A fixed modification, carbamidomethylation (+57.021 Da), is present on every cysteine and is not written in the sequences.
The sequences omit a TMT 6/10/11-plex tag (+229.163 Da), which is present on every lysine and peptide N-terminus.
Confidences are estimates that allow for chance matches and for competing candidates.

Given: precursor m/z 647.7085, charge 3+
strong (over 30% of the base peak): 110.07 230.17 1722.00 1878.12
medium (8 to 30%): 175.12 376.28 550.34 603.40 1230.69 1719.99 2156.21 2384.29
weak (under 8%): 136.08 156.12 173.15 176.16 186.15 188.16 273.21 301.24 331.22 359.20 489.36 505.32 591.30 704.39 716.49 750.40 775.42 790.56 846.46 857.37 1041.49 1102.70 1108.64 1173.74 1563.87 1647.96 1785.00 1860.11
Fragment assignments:
| m/z | ion |
|---|---|
| 230.17 | intact tag |
| 331.22 | b1 |
| 376.28 | y1 |
| 591.30 | b3 |
| 704.39 | b4 |
| 775.42 | b5 |
| 846.46 | b6 |
| 1102.70 | y6-CH4SO |
| 1173.74 | y7-CH4SO |
Peptide: TMELAAQSM[Oxidation]KK
Conf.: 0.90
Mods: oxidation on M9
Elemental formula: C75[13C]12H152N17[15N]3O24S2
Calculated mass: 1940.1043 Da
Error: -0.3 ppm
Source protein: Charged multivesicular body protein 4a (CHMP4A, Q9BY43)
Observed mass: 1940.104 Da

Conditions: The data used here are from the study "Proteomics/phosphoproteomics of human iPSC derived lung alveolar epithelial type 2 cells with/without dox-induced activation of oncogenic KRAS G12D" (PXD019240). In terms of species, the sample is from Homo sapiens. Recorded for this sample: strain: iPSC line with NKX2-1 GFP and SFTPC tdTomato reporters; material: iPSC-derived alveolar epithelial type 2 cells; genotype: doxycycline-inducible KRAS G12D in AAVS1; extract: whole proteome; tmt mix: doxycycline vs vehicle. The enzyme used for digestion was trypsin. Instrument of acquisition: Q Exactive HF-X. Fragments with a clear isotope pattern were recalculated as singly charged ions.